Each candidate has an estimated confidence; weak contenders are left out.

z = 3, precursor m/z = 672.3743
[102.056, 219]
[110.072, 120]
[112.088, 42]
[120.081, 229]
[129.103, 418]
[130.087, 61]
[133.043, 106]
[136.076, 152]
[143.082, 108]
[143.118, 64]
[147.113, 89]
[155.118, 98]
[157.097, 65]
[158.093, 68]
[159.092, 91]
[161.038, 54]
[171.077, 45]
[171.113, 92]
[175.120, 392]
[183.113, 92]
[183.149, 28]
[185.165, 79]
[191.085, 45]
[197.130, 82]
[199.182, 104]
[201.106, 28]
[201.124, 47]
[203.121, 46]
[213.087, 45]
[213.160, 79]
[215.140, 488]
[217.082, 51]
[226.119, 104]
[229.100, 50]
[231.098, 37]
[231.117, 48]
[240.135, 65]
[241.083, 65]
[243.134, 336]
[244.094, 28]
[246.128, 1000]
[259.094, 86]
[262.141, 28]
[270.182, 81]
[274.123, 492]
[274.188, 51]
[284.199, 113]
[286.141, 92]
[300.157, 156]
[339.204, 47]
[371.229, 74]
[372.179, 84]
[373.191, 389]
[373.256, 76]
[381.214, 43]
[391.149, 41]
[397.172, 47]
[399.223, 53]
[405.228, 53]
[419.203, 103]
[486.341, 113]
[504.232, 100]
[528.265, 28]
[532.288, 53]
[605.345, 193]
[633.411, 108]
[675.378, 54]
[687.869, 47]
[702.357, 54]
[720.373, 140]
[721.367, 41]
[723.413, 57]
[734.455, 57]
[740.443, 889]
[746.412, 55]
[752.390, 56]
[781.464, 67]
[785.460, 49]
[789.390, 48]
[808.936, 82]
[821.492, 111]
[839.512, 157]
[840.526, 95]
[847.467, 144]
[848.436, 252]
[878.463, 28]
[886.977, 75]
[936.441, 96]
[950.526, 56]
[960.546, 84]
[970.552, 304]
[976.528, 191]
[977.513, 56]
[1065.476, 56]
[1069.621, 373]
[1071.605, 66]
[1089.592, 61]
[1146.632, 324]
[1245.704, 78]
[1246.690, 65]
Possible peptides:
  LEGVLEEVGLKQDSIVMR [90%]
Modifications: none | Elemental formula: C87H151N23O29S | Share of listed intensity explained: 31% | Backbone bonds with an ion: 14 of 17 | Organism: Neurospora crassa
Assigned peaks:
mz,ion
102.056,imm. E
112.088,imm. R-NH3
158.093,y1-NH3
175.120,y1
203.121,y3 2+
215.140,a2
243.134,b2
270.182,internal GVL
286.141,internal EGV
300.157,b3
371.229,a4
372.179,internal LEE
381.214,b4-H2O
399.223,b4
405.228,y3
605.345,y5
687.869,y12 2+
702.357,y6-H2O
720.373,y6
752.390,y13 2+
808.936,y14 2+
848.436,y7
878.463,y16-NH3 2+
886.977,y16 2+
976.528,y8
1071.605,y9-H2O
1089.592,y9
1146.632,y10
1245.704,y11

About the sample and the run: The sample material stems from Neurospora crassa. Recorded for this sample: strain: FGSC 2489; genotype: wild type; medium: Vogel's salts, pre-grown on 2% sucrose; treatment: cellobiose; dose: 0.5%; time: 2 minute. The digesting enzyme was trypsin. The measurements were made on Q Exactive.